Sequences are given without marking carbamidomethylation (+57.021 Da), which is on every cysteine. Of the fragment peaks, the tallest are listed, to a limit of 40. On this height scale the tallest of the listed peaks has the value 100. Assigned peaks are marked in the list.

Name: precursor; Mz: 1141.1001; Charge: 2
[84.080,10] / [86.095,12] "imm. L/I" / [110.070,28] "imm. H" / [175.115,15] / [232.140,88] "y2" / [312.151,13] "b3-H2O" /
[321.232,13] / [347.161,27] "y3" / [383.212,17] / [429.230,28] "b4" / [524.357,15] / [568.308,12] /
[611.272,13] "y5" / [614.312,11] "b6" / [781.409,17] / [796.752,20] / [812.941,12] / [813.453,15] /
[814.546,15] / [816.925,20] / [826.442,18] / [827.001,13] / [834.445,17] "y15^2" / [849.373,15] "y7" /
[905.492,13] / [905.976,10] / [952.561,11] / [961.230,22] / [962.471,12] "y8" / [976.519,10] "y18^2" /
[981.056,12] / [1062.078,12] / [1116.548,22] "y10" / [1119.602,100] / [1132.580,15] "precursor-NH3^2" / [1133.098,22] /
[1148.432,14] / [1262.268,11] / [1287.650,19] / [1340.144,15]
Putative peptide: DTIVGQPK(+43.01)LGLGPLHTTYDGR
Chance of being right: 40%
Alternative assignments: anything else [60%]
Observed mass: 2280.186 Da

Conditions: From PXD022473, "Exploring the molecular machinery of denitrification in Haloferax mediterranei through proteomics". The sample originates from Haloferax mediterranei ATCC 33500. Conditions of this sample: strain: R-4 (ATCC 33500); material: membrane fraction (detergent micelles); genotype: wild type; treatment: anaerobic with 50 mM nitrate (denitrifying); time: 6 days anaerobic incubation; medium: 20% salt water with 0.5% yeast extract; extract: Triton X-100 solubilised membrane proteins; method: reversed-phase peptide LC, positive ESI QTOF, Auto MS/MS. Proteins were subjected to digestion with trypsin. Frag. method: CID.